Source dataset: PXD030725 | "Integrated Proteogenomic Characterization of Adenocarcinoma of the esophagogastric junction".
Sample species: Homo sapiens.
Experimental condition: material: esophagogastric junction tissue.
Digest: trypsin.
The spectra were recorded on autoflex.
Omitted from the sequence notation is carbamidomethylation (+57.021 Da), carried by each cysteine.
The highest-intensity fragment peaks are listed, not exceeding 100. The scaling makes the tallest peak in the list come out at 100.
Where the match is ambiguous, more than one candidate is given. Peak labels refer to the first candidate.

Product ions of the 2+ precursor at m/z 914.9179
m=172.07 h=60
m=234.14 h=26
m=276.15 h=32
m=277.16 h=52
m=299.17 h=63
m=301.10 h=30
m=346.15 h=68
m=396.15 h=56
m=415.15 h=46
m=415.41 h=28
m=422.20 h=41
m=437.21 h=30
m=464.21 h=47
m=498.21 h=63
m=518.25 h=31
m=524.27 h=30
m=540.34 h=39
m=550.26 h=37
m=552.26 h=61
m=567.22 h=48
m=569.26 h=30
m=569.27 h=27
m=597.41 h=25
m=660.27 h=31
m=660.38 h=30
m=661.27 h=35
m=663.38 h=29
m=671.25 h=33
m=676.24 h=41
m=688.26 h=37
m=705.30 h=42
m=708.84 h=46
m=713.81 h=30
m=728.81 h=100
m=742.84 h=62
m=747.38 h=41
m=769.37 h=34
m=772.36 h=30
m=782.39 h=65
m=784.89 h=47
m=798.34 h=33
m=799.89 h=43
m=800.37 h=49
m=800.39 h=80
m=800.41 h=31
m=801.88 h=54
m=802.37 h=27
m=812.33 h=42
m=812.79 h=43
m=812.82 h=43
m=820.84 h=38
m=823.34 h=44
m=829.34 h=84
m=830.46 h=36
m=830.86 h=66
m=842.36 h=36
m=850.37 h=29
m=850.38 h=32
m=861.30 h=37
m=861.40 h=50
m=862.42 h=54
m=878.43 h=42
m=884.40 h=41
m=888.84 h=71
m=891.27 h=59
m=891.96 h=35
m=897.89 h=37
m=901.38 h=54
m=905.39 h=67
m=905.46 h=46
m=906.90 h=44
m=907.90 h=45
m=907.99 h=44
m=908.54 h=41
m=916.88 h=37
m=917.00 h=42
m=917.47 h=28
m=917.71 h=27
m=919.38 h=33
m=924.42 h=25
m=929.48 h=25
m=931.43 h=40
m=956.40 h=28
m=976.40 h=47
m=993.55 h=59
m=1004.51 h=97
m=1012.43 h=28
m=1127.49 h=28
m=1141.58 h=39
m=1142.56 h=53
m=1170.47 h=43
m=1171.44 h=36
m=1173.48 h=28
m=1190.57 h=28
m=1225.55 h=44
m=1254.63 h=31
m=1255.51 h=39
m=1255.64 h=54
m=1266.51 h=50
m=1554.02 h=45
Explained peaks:
- 415.15: b4
- 671.25: b6-NH3
- 688.26: b6
- 800.39: y14++
- 1004.51: y9
- 1141.58: y10
- 1170.47: b10
- 1254.63: y11
- 1266.51: b11-H2O
Proposed sequence: NDANCIHMVDNGIVEK
Reliability: strong
Could also be: none found
Molecular formula: C74H121N23O27S2; Monoisotopic mass: 1827.8244 Da; Bond coverage: 6 of 15; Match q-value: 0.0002; Protein match: Rap1 GTPase-GDP dissociation stimulator 1 (RAP1GDS1, P52306); Protein positions: 346-361; Observed mass: 1827.821 Da